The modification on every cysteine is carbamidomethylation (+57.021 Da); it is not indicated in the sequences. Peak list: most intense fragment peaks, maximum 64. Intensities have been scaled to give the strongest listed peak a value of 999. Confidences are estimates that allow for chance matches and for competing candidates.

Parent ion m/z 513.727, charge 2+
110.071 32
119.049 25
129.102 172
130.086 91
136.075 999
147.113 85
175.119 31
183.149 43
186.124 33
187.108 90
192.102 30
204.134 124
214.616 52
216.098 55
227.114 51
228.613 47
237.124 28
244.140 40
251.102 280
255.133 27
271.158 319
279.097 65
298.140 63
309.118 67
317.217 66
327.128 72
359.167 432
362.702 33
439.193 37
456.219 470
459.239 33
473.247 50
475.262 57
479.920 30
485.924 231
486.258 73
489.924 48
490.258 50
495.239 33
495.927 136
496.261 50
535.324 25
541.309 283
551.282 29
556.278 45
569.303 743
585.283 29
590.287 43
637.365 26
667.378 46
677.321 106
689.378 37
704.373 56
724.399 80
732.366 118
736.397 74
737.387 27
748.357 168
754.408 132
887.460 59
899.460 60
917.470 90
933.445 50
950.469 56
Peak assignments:
* 175.119 = y1
* 475.262 = y4
* 590.287 = y5
* 677.321 = y6
* 748.357 = y7
* 279.097 = b2
* 251.102 = a2
* 136.075 = imm Y
Rank 1: DYASDTAQR (85%)
PTMs: none | Calculated mass: 1025.4414 Da | Matched intensity: 25% | Order not shown by the fragments: D1-Y2, T6-Q8

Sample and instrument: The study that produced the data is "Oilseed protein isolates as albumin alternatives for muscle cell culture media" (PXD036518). The sample: organism: Glycine max; material: soybean protein isolate; extract: alkaline extraction, acid precipitation, soluble at pH 7.2, ultrafiltration 3 kDa. Enzyme: trypsin. Data were collected with HCD fragmentation on Orbitrap Exploris 480.